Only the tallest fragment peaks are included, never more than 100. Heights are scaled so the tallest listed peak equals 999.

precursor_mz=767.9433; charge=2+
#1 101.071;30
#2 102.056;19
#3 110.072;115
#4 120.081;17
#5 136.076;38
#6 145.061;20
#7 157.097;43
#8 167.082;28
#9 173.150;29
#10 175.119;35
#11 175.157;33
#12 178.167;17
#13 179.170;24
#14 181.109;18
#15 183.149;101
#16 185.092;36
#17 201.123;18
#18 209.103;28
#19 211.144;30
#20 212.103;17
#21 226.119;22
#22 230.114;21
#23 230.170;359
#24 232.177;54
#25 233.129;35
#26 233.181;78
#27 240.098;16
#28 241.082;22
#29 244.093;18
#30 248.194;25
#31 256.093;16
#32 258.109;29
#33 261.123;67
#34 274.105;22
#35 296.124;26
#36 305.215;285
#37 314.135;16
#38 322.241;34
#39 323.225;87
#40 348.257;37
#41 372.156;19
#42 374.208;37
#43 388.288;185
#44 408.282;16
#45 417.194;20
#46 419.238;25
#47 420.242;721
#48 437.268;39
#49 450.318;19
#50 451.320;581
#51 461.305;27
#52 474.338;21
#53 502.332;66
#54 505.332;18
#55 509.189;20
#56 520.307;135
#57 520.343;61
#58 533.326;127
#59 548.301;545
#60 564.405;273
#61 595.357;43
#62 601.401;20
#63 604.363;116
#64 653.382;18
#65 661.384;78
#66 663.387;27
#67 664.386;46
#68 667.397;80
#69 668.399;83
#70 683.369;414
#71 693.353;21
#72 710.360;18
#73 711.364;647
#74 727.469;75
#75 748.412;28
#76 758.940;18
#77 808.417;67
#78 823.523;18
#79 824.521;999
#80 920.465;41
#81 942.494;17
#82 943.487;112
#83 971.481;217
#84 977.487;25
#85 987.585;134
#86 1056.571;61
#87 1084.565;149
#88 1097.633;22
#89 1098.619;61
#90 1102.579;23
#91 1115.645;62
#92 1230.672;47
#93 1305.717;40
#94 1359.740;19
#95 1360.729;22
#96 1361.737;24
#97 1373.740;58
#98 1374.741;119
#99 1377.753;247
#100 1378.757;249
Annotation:
- 451.320: y1 +K[TMTpro]
- 564.405: y2 +L
- 727.469: y3 +Y
- 824.521: y4 +P
- 987.585: y5 +Y
- 1115.645: y6 +Q
- 420.242: b1 +[TMTpro]-D
- 548.301: b2 +Q
- 711.364: b3 +Y
- 808.417: b4 +P
- 971.481: b5 +Y
- 1084.565: b6 +L
- 1098.619: y6-NH3
- 693.353: b3-H2O
- 520.307: a2
- 683.369: a3
- 943.487: a5
- 1056.571: a6
- 758.940: precursor-H2O^2
- 233.129: internal YP-CO
- 261.123: internal YP
- 374.208: internal PYL
- 101.071: Q immonium
- 136.076: Y immonium
- 305.215: tag ion
Peptide call: [TMTpro]-DQYPYLK[TMTpro] - very strong, 99%
Modified residues: a TMTpro tag on the N-terminus and a TMTpro tag on K7
Error: +2.1 ppm
Matched intensity: 61%
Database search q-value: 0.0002
Protein: Perilipin-2 (PLIN2, Q99541)
Protein positions: 38-44
Precursor neutral mass: 1533.872 Da
Order not fixed by the main ion series: none

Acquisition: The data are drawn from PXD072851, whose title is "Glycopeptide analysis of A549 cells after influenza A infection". Host proteins cross-linked to influenza A haemagglutinin were knocked down by siRNA in A549 cells, and the effect on the host proteome and on haemagglutinin glycosylation after infection was measured. Full proteome and glycopeptide-enriched samples were TMT-labelled, pooled and pre-fractionated before LC-MS/MS; these runs are full-proteome fractions of one TMT set. The sample: organism: Homo sapiens; influenza A virus; strain: A549; material: cells; fraction: F13. The sample was digested using trypsin. Frag. method: HCD.